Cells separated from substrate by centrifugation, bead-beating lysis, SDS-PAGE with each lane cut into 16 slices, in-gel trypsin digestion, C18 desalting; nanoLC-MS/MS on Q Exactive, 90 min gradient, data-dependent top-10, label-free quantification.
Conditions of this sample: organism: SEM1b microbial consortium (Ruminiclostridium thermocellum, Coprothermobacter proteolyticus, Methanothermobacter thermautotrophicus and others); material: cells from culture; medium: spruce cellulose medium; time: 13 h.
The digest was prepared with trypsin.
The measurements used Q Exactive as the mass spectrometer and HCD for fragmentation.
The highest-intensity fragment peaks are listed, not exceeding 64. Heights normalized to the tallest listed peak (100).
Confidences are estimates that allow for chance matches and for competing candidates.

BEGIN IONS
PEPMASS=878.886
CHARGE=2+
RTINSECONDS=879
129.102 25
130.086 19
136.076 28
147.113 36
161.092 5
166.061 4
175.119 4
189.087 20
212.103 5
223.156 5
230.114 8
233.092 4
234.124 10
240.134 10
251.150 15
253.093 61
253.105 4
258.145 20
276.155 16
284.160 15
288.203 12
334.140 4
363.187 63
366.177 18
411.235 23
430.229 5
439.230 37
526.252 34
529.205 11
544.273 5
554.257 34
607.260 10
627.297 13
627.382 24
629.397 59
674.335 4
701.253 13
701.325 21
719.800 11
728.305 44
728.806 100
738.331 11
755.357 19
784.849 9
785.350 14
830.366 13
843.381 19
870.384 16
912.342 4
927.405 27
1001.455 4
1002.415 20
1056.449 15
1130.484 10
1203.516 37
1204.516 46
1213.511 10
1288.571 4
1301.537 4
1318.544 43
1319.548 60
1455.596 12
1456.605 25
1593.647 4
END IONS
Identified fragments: y3 = 363.187, int HD = 253.093, y11+i = 1319.548, y10+i = 1204.516, y12(2+) = 728.305, y11 = 1318.544, b4 = 439.230, y10 = 1203.516, y1 = 147.113, b5 = 554.257, y4 = 526.252, Y immonium = 136.076, y8 = 927.405, y1-H2O = 129.102, a4 = 411.235, b6 = 701.325, b9 = 1002.415, y2-H2O = 258.145, b2 = 189.087, y6 = 755.357, y1-NH3 = 130.086, int IHD = 366.177, y2 = 276.155, y7 = 870.384, y9 = 1056.449, int IH = 251.150, b3-H2O = 284.160, y13(2+)+i = 785.350, b7 = 830.366, y5 = 627.297, y12 = 1455.596, int HDFE = 529.205, y6-NH3 = 738.331, b10 = 1130.484, b11-H2O = 1213.511, b11-H2O(2+) = 607.260, y13(2+) = 784.849, int QT = 230.114, int QT-H2O = 212.103, a2 = 161.092, int IH-CO = 223.156, b14-NH3 = 1593.647, int FEG = 334.140
Best match: TSIHDFEGDQTYSEK, 0.99
PTMs: none
Monoisotopic mass: 1755.7588 Da
Intensity explained: 74%
Cleavages seen: 13 of 14
From protein: Intracellular protease, PfpI family (Cthe_2996, A3DJR3)
Position in protein: 47-61
Species: Acetivibrio thermocellus
Residues the ladder does not order: T1-S2